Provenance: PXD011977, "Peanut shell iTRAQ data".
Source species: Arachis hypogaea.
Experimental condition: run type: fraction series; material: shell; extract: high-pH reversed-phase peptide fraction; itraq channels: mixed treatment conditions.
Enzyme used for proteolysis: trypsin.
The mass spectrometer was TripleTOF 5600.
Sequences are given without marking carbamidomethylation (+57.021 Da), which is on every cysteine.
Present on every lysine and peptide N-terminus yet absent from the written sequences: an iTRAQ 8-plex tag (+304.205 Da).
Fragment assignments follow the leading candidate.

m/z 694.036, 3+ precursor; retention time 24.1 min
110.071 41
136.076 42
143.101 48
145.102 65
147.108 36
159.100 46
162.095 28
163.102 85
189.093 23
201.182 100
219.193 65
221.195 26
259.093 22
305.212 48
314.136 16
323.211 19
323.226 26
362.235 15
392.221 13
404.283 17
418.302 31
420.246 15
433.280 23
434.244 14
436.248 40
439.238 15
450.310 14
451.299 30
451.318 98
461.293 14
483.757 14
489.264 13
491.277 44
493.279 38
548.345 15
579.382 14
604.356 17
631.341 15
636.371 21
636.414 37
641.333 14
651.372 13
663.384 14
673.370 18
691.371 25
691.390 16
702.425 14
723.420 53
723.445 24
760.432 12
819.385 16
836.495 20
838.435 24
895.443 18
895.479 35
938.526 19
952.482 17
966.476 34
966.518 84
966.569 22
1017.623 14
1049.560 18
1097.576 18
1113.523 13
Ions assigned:
451.318  y1+
966.518  b7+
723.420  y4+
305.212  cleaved tag
436.248  b1+
493.279  b2+
895.479  b6+
691.371  b4+
838.435  b5+
673.370  b4-H2O+
1097.576  y7-NH3+
579.382  y2+
1113.523  b8+
What it could be:
- MGPTFGAM[Oxidation]MISGQK [likely, 75%]
- MGPTFGAMM[Oxidation]ISGQK [long shot, 20%]
Protein's organism: Arachis hypogaea | Neutral mass: 2079.086 Da